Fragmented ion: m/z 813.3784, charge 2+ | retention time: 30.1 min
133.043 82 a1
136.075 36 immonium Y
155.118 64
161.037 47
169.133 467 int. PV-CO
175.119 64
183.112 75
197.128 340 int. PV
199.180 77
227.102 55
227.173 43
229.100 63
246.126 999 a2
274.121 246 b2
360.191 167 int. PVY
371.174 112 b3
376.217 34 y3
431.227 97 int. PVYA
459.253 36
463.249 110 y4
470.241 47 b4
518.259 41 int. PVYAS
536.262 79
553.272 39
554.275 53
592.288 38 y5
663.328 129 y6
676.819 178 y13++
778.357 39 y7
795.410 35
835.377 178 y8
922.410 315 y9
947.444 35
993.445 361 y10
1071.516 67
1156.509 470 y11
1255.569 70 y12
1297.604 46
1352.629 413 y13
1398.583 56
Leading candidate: C(cam)LPVYASGDAESTQK [secure]
Modified residues: carbamidomethylation on C1
Molecular formula: C68H108N18O26S
From protein: Proteasome/cyclosome repeat-containing protein (TGGT1_263060, S7UY70)

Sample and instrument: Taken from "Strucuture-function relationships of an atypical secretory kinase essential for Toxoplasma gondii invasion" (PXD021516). Sample: Toxoplasma gondii GT1. Proteolysis was carried out with trypsin. Instrument used: Q Exactive Plus.